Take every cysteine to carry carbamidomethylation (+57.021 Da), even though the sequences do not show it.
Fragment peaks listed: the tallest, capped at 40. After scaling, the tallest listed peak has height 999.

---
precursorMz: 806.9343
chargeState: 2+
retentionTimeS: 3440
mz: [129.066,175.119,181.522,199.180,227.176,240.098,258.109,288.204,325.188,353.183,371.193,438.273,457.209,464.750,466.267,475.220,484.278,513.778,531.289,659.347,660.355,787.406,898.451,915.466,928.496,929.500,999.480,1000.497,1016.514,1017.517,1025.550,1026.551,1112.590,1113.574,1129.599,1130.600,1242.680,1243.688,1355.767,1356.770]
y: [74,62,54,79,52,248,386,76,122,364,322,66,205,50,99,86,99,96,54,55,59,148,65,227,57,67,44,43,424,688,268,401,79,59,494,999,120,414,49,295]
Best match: EQLILTQQQNELR (prob. 0.99)
PTMs: none; Chemical formula: C68H117N21O24; Precursor mass error: -2.5 ppm; Matched intensity: 44%; From protein: FUSE-binding protein 2 / KH-type splicing regulatory protein (FUBP2, A0A125YI48); Location: 222-234; Protein's organism: Toxoplasma gondii; Neutral mass: 1611.854 Da; Order not shown by the fragments: E1-Q2, N10-E11
Identified fragments: 175.119 -> y1; 288.204 -> y2; 531.289 -> y4; 659.347 -> y5; 787.406 -> y6; 915.466 -> y7; 1016.514 -> y8; 1129.599 -> y9; 1242.680 -> y10; 1355.767 -> y11; 258.109 -> b2; 371.193 -> b3; 484.278 -> b4; 999.480 -> y8-NH3; 240.098 -> b2-H2O; 353.183 -> b3-H2O; 466.267 -> b4-H2O; 199.180 -> LI-CO internal; 227.176 -> LI internal

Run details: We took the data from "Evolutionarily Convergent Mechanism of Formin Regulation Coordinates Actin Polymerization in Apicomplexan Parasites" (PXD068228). Derived from Toxoplasma gondii ME49. Sample conditions: strain: ME49; extract: in-gel tryptic digest. Digested with trypsin. Measured on Orbitrap Eclipse.